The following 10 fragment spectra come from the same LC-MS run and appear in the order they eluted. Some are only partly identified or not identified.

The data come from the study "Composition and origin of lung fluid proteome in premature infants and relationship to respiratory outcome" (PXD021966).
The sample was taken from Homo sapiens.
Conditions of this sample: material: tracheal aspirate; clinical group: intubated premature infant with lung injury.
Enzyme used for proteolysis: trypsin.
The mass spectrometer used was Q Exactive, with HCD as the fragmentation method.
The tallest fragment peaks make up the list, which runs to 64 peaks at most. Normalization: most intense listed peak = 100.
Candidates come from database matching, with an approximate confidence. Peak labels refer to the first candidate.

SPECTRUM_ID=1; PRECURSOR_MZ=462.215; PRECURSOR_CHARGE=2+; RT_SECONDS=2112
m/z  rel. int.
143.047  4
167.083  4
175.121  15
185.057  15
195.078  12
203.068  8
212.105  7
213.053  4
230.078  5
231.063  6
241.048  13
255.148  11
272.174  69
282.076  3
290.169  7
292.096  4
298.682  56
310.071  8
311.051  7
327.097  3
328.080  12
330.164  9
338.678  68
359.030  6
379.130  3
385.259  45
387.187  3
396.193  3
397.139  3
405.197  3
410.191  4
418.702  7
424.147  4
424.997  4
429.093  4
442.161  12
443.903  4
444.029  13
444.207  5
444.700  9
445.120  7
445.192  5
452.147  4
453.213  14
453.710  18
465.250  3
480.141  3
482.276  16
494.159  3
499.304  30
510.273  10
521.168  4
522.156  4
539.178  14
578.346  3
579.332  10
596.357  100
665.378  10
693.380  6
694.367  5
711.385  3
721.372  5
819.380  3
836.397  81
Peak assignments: none
First choice: not identified

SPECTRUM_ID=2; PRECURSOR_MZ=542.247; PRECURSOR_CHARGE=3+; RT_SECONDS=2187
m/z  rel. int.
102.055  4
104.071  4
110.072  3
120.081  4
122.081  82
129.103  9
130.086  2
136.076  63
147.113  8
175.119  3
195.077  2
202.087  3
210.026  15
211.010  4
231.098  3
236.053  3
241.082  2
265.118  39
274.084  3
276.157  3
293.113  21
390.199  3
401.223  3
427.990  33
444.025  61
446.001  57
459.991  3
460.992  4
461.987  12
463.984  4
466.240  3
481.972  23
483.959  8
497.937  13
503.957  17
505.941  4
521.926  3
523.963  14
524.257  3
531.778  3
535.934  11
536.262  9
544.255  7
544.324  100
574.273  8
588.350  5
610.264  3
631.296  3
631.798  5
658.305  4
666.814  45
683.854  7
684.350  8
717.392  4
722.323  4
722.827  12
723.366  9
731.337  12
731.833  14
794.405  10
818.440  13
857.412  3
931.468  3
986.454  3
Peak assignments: y1 (147.113), y2 (276.157), y3 (390.199), y6 (723.366), y7 (794.405), y8 (931.468), y8^2 (466.240), y10^2 (574.273), y11^2 (631.296), y12^2 (666.814), y13^2 (731.337), b2 (293.113), y1-18 (129.103), y1-17 (130.086), y12-17^2 (658.305), y13-18^2 (722.323), y13-17^2 (722.827), a2 (265.118), Imm-E (102.055), Imm-H (110.072), Imm-Y (136.076), y11^2+i (631.798), y13^2+i (731.833)
First choice: YEANSEHAGYLNEK [firm, 99%]
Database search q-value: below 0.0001
Peptide ends: one end was not made by the enzyme

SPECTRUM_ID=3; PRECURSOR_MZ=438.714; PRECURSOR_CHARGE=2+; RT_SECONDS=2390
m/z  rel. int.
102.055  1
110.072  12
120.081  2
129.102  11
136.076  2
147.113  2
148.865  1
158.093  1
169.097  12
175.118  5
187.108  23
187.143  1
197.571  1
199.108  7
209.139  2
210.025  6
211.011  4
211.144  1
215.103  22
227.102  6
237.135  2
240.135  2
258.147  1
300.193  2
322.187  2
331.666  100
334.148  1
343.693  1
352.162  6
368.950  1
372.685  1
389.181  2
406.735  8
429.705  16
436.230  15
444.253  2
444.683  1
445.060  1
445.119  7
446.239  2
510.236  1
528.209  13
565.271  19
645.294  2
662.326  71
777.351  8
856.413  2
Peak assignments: y1 (175.118), y2 (322.187), y3 (436.230), y4 (565.271), y5 (662.326), y5^2 (331.666), y6 (777.351), y6^2 (389.181), b2 (215.103), y1-17 (158.093), y5-17 (645.294), a2 (187.108), prec-18^2 (429.705), int PE-28 (199.108), int PE (227.102), Imm-E (102.055), Imm-F (120.081)
First choice: VDPENFR [firm, 99%]
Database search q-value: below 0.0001
Peptide ends: one end was not made by the enzyme

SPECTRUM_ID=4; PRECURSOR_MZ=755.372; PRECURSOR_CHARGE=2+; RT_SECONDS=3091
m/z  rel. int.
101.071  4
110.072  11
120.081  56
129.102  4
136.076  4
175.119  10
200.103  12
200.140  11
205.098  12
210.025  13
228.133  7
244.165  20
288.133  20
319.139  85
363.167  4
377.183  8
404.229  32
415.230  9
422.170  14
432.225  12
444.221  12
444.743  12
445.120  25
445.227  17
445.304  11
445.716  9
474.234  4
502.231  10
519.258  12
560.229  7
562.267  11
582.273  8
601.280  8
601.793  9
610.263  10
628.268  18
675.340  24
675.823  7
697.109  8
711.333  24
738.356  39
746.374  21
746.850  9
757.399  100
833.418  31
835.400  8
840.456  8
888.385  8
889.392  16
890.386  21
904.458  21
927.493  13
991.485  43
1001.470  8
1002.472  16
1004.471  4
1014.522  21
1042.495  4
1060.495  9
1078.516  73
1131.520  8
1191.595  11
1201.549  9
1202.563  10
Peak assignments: y2 (244.165), y4 (415.230), y5 (562.267), y6 (675.340), y7 (746.374), y8 (833.418), y9 (904.458), y10 (991.485), y11 (1078.516), y12 (1191.595), b2 (205.098), b3 (319.139), b4 (432.225), b5 (519.258), b9 (835.400), y1-18 (129.102), y9-64 (840.456), y9-17^2 (444.221), y10-64 (927.493), y11-64 (1014.522), y11-18 (1060.495), b5-17 (502.231), a4 (404.229), prec-17^2 (746.850), int NL-28 (200.140), int NL (228.133), Imm-F (120.081)
First choice: FGNLSSASAIM[Oxidation]GNPK [firm, 99%]
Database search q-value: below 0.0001
Peptide ends: one end was not made by the enzyme

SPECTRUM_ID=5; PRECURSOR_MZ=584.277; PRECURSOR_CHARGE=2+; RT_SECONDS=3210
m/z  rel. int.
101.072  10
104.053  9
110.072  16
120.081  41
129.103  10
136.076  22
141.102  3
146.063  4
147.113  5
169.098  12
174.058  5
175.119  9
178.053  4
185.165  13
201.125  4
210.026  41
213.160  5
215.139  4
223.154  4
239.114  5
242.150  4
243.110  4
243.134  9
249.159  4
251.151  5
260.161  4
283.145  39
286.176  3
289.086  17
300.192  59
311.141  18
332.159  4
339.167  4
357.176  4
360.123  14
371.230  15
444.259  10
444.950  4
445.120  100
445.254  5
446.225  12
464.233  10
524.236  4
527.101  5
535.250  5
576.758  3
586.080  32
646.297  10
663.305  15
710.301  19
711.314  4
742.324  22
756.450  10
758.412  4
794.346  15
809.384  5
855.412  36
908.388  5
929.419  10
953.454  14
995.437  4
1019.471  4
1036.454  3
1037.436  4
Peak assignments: y2 (260.161), b5 (535.250), b6 (663.305), b6^2 (332.159), b7 (794.346), b8 (908.388), b9 (1036.454), y2-18 (242.150), y2-17 (243.134), y3-17 (357.176), Imm-Q (101.072), Imm-M (104.053), Imm-F (120.081)
First choice: KDSGFQMNQL [fair, 80%]

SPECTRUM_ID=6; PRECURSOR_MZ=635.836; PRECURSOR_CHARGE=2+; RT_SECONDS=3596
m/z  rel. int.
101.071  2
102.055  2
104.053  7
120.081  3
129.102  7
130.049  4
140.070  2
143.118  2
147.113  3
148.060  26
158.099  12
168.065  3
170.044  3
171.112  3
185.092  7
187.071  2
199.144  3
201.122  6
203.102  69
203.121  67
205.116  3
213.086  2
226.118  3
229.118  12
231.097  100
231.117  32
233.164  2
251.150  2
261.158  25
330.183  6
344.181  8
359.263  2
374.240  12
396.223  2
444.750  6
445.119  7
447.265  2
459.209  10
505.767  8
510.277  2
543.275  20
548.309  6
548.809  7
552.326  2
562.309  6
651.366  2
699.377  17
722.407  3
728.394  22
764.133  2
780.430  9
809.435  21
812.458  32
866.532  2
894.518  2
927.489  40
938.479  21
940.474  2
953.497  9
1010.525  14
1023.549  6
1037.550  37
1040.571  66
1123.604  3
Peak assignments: y1 (148.060), y5 (543.275), y6 (699.377), y7 (812.458), y8 (927.489), y9 (1040.571), b2 (231.097), b3 (344.181), b4 (459.209), b6 (728.394), b8 (953.497), b9 (1010.525), b9^2 (505.767), b10 (1123.604), b10^2 (562.309), y1-18 (130.049), y9-17 (1023.549), b2-18 (213.086), a2 (203.102), int GL-28 (143.118), int GL (171.112), int LD-28 (201.122), int PQ (226.118), int LD (229.118), int PQGL (396.223), Imm-Q (101.071), Imm-E (102.055)
First choice: TELDLRPQGLE [firm, 99%]
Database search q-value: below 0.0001
Peptide ends: one end was not made by the enzyme

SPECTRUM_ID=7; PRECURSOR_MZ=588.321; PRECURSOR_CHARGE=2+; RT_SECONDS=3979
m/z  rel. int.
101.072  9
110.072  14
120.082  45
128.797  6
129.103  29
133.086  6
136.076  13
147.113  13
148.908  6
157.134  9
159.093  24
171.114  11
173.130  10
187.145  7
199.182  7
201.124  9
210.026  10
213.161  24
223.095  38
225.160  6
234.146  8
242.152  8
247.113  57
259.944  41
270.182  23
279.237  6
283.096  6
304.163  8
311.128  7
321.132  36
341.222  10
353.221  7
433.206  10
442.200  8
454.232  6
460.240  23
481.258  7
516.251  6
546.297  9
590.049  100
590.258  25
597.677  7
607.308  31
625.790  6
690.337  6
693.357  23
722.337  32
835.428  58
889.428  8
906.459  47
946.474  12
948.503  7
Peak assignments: y1 (147.113), y2 (234.146), y4 (460.240), y5 (607.308), y5^2 (304.163), y6 (722.337), y7 (835.428), y8 (906.459), b3 (270.182), b4 (341.222), y8-17 (889.428), a2 (129.103), int GLA (242.152), Imm-F (120.082)
First choice: VGLAIDFPESK [firm, 99%]
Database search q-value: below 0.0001
Peptide ends: one end was not made by the enzyme

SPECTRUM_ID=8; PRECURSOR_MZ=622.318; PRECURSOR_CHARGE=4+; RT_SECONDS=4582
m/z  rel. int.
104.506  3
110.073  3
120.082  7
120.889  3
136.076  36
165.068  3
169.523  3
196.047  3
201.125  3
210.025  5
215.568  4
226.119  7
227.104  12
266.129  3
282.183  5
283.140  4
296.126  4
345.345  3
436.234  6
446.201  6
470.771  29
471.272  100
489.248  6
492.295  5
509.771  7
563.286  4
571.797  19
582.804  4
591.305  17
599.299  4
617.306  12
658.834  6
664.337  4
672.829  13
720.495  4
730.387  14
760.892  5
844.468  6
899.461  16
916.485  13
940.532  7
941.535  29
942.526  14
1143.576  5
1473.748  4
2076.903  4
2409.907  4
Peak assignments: y4 (489.248), y5 (617.306), y6 (730.387), y8 (916.485), y10^2 (571.797), b7 (899.461), b10^2 (591.305), b11^2 (672.829), y10-17^2 (563.286), int PQG (283.140), int QHLG (436.234), int YPQG (446.201), int IQHL (492.295), Imm-H (110.073), Imm-Y (136.076)
First choice: HKLDELYPQGYPESVIQHLGY [good, 90%]
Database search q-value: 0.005
Peptide ends: one end was not made by the enzyme

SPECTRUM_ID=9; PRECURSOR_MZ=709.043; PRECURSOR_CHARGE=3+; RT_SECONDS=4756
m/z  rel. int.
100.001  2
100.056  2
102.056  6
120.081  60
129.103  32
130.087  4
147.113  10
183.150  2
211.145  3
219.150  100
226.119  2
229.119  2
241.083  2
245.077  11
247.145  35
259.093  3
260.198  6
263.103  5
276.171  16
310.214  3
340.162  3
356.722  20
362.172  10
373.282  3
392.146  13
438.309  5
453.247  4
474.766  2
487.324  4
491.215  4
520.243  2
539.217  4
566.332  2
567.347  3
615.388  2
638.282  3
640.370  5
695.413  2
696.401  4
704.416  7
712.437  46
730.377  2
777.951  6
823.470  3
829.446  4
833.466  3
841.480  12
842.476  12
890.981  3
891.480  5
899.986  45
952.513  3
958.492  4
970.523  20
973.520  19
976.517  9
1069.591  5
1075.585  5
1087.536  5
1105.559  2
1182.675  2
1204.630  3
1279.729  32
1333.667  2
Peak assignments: b2 (211.145), b3 (310.214), b8 (829.446), b9 (976.517), b11 (1204.630), b12 (1333.667), a2 (183.150), Imm-E (102.056), Imm-F (120.081)
First choice: LPVTAFEAFDLEARTWTR as its M+2 isotope [speculative, 25%]

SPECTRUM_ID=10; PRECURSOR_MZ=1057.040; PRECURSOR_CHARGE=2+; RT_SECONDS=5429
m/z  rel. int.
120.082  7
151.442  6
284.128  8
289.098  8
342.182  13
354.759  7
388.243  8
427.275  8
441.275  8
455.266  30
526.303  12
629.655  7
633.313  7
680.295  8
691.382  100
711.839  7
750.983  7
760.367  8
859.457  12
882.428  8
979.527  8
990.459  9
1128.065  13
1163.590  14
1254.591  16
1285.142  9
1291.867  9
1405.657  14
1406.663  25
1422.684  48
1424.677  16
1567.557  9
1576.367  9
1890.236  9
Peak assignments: y6 (691.382), y8 (859.457), b2 (289.098), b11 (1254.591), b13 (1422.684), b13^2 (711.839), b14^2 (760.367), b16^2 (882.428), b13-17 (1405.657), int PPF (342.182), int PPFI (455.266), int PPFIA (526.303), Imm-F (120.082)
First choice: QC[Carbamidomethyl]PLYHPSSALPAPPFIAF [good, 85%]
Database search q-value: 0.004
Peptide ends: one end was not made by the enzyme